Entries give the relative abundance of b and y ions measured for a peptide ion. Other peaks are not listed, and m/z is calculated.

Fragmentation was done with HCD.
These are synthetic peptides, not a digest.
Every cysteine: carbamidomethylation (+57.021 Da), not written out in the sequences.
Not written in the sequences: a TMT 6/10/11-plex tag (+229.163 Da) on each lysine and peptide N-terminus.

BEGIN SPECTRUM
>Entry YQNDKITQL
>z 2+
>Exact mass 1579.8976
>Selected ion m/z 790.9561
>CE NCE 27
      m/z intensité attribution
=============================
  260.160      0.03        y2
  361.208      0.04        y3
  393.234      0.22        b1
  521.292      0.09        b2
  554.314      0.13    b5(2+)
  610.856      0.58    b6(2+)
  635.335      0.04        b3
  661.379      0.52    b7(2+)
  725.409      1.00    b8(2+)
  750.362      0.57        b4
  831.550      0.50        y5
  946.577      0.02        y6
 1060.620      0.05        y7
 1107.620      0.02        b5
 1188.679      0.09        y8
 1220.704      0.04        b6
END SPECTRUM

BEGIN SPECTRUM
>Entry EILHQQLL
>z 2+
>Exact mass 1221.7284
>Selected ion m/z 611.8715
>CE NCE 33
      m/z intensité attribution
=============================
  132.102      0.03        y1
  245.186      0.03        y2
  359.213      0.04        b1
  361.724      0.13    b4(2+)
  373.245      0.03        y3
  425.753      0.55    b5(2+)
  472.297      0.09        b2
  489.782      1.00    b6(2+)
  501.303      0.01        y4
  546.324      0.27    b7(2+)
  585.381      0.26        b3
  638.362      0.02        y5
  722.440      0.20        b4
  850.498      0.07        b5
END SPECTRUM

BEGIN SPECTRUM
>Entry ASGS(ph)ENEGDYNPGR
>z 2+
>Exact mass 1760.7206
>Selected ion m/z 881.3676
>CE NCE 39
      m/z intensité attribution
=============================
  175.119      0.34        y1
  232.140      0.03        y2
  301.207      0.30        b1
  329.193      0.44        y3
  388.239      0.18        b2
  443.236      0.07        y4
  445.261      0.14        b3
  606.299      1.00        y5
  778.348      0.18        y7
  907.390      0.05        y8
 1021.433      0.08        y9
 1150.476      0.05       y10
END SPECTRUM

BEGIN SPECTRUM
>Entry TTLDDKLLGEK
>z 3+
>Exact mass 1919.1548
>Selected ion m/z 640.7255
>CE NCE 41
      m/z intensité attribution
=============================
  331.218      0.47        b1
  376.276      0.65        y1
  432.266      0.38        b2
  505.318      0.19        y2
  545.350      0.20        b3
  562.340      1.00        y3
  566.834      0.34    b6(2+)
  573.387      0.85    y6(2+)
  623.376      0.27    b7(2+)
  630.900      0.42    y7(2+)
  660.377      0.73        b4
  675.424      0.61        y4
  679.918      0.15    b8(2+)
  688.414      0.05    y8(2+)
  708.429      0.05    b9(2+)
  744.956      0.11    y9(2+)
  772.950      0.13   b10(2+)
  775.404      0.98        b5
  788.508      0.36        y5
  795.479      0.14   y10(2+)
 1132.661      0.03        b6
 1260.793      0.03        y7
END SPECTRUM

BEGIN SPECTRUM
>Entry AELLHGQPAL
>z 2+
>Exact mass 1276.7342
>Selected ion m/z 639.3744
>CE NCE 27
      m/z intensité attribution
=============================
  203.139      0.02        y2
  300.192      0.60        y3
  397.242      0.06    b5(2+)
  425.753      0.08    b6(2+)
  428.250      0.02        y4
  430.250      0.01        b2
  485.272      0.02        y5
  489.274      0.04    y9(2+)
  489.782      1.00    b7(2+)
  538.309      0.07    b8(2+)
  543.334      0.03        b3
  573.827      0.44    b9(2+)
  622.331      0.04        y6
  656.418      0.13        b4
  793.477      0.14        b5
  850.498      0.07        b6
  977.541      0.01        y9
  978.557      0.36        b7
END SPECTRUM

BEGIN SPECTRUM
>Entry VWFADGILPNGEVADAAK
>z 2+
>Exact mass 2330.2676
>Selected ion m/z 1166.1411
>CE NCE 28
      m/z intensité attribution
=============================
  329.239      0.29        b1
  376.276      0.14        y1
  515.318      0.14        b2
  518.350      0.57        y3
  662.386      0.14        b3
  733.423      0.14        b4
  848.450      0.86        b5
 1018.556      0.43        b7
 1131.640      0.86        b8
 1200.642      1.00       y10
 1313.726      0.29       y11
 1483.832      0.43       y13
END SPECTRUM

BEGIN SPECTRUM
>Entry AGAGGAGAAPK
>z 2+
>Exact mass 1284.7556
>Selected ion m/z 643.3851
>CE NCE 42
      m/z intensité attribution
=============================
  301.207      0.27        b1
  358.229      0.17        b2
  376.276      0.26        y1
  429.266      0.18        b3
  473.328      1.00        y2
  486.287      0.10        b4
  543.309      0.12        b5
  544.366      0.24        y3
  614.346      0.13        b6
  671.367      0.38        b7
  672.424      0.08        y5
  742.405      0.57        b8
  813.442      0.56        b9
  857.504      0.13        y8
  985.563      0.08       y10
END SPECTRUM

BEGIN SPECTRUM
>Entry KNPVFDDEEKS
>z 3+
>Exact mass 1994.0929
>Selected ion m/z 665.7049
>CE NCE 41
      m/z intensité attribution
=============================
  294.218      0.22    b1(2+)
  351.239      1.00    b2(2+)
  399.766      0.43    b3(2+)
  449.300      0.22    b4(2+)
  463.308      0.20        y2
  522.834      0.04    b5(2+)
  580.347      0.09    b6(2+)
  587.428      0.12        b1
  592.350      0.10        y3
  637.861      0.11    b7(2+)
  701.471      0.16        b2
  702.382      0.02    b8(2+)
  721.393      0.10        y4
  766.904      0.01    b9(2+)
  798.524      0.02        b3
  836.420      0.10        y5
  897.592      0.02        b4
  951.447      0.06        y6
 1098.515      0.09        y7
 1159.688      0.01        b6
 1197.584      0.01        y8
 1274.714      0.02        b7
 1294.636      0.03        y9
END SPECTRUM

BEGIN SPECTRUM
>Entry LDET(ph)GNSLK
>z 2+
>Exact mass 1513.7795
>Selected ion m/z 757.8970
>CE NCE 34
      m/z intensité attribution
=============================
  343.254      0.34        b1
  376.276      0.80        y1
  458.281      1.00        b2
  489.360      0.25        y2
  576.392      0.20        y3
  587.324      0.31        b3
  690.435      0.11        y4
  747.456      0.74        y5
  928.470      0.10        y6
  939.402      0.04        b6
 1057.513      0.05        y7
END SPECTRUM

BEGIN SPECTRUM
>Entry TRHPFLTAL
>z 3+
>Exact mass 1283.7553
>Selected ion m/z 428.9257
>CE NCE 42
      m/z intensité attribution
=============================
  132.102      0.74        y1
  203.139      0.16        y2
  244.163      0.13    b2(2+)
  312.693      0.40    b3(2+)
  331.218      0.05        b1
  361.219      0.41    b4(2+)
  434.753      1.00    b5(2+)
  487.319      0.27        b2
  491.295      0.36    b6(2+)
  541.819      0.06    b7(2+)
  564.339      0.04        y5
  624.378      0.10        b3
  798.451      0.02        y7
  868.499      0.06        b5
END SPECTRUM

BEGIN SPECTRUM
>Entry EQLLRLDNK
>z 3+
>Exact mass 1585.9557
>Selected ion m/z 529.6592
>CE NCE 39
      m/z intensité attribution
=============================
  359.213      0.21        b1
  376.276      0.21        y1
  435.274      0.27    b5(2+)
  437.769      0.04    y5(2+)
  487.271      0.49        b2
  490.319      0.84        y2
  491.816      0.03    b6(2+)
  494.311      0.07    y6(2+)
  549.329      1.00    b7(2+)
  550.853      0.08    y7(2+)
  600.355      0.57        b3
  605.346      0.37        y3
  606.351      0.19    b8(2+)
  614.882      0.28    y8(2+)
  713.440      0.16        b4
  718.430      0.27        y4
  869.541      0.01        b5
 1097.652      0.01        b7
END SPECTRUM

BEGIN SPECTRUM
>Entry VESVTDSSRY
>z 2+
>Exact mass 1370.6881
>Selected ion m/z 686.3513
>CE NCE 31
      m/z intensité attribution
=============================
  182.081      0.05        y1
  329.239      0.21        b1
  338.182      0.01        y2
  425.214      0.02        y3
  458.281      0.21        b2
  512.246      0.91        y4
  545.313      0.15        b3
  595.814      0.38    b9(2+)
  627.273      0.04        y5
  644.382      0.23        b4
  728.321      0.07        y6
  745.429      0.14        b5
  827.389      0.06        y7
  860.456      1.00        b6
  914.421      0.24        y8
  947.488      0.13        b7
 1034.520      0.10        b8
 1043.464      0.30        y9
END SPECTRUM

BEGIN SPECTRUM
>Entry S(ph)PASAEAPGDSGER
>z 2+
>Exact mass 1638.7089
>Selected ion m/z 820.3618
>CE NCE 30
      m/z intensité attribution
=============================
  175.119      0.13        y1
  361.183      0.01        y3
  397.169      1.00        b1
  448.215      0.67        y4
  563.242      0.02        y5
  565.258      0.09        b3
  620.263      0.01        y6
  622.281      0.02   y13(2+)
  652.290      0.01        b4
  717.316      0.19        y7
  723.328      0.02        b5
  788.353      0.28        y8
  852.370      0.14        b6
  917.396      0.07        y9
  923.407      0.14        b7
  988.433      0.09       y10
 1075.465      0.08       y11
 1146.502      0.02       y12
 1192.508      0.14       b10
 1243.555      0.65       y13
 1465.604      0.03       b13
END SPECTRUM

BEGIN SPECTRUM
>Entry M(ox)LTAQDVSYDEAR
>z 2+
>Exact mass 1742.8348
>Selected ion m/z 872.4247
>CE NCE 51
      m/z intensité attribution
=============================
  175.119      1.00        y1
  246.156      0.73        y2
  375.199      0.51        y3
  377.206      0.11        b1
  490.226      0.05        y4
  490.290      0.03        b2
  591.337      0.04        b3
  653.289      0.05        y5
  662.374      0.01        b4
  740.321      0.05        y6
  839.389      0.16        y7
  954.416      0.02        y8
 1153.512      0.05       y10
END SPECTRUM